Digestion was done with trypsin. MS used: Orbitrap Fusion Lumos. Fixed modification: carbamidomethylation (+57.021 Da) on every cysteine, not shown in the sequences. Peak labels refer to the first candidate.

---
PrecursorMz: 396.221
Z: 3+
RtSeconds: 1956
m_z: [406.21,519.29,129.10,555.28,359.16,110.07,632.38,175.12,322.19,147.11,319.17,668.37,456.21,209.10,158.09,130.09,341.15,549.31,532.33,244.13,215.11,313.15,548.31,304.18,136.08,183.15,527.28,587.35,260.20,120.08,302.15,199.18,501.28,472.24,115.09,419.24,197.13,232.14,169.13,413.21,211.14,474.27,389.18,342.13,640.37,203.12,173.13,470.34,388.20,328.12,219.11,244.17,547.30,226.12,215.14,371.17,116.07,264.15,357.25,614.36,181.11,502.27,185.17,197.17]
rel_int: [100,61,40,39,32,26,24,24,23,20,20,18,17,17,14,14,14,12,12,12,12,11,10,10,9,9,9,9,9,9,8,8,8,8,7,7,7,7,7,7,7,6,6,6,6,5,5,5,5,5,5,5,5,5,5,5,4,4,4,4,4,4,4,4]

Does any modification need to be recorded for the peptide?
No, none.

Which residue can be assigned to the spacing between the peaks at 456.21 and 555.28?
The separation is 99.07, consistent with valine (V) at residue mass 99.07.

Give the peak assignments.
175.12  y(1) +R
232.14  y(2) +G
319.17  y(3) +S
406.21  y(4) +S
519.29  y(5) +L
632.38  y(6) +L
244.13  b(2) +KD
359.16  b(3) +D
456.21  b(4) +P
555.28  b(5) +V
668.37  b(6) +L
158.09  y(1)-NH3
215.11  y(2)-NH3
302.15  y(3)-NH3
388.20  y(4)-H2O
389.18  y(4)-NH3
501.28  y(5)-H2O
614.36  y(6)-H2O
226.12  b(2)-H2O
341.15  b(3)-H2O
342.13  b(3)-NH3
527.28  a(5)
640.37  a(6)
169.13  internal-PV-CO
197.13  internal-PV
328.12  internal-DDP

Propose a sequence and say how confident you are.
1. KDDPVLLSSGR, firm

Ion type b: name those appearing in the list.
b2, b3, b4, b5 and b6.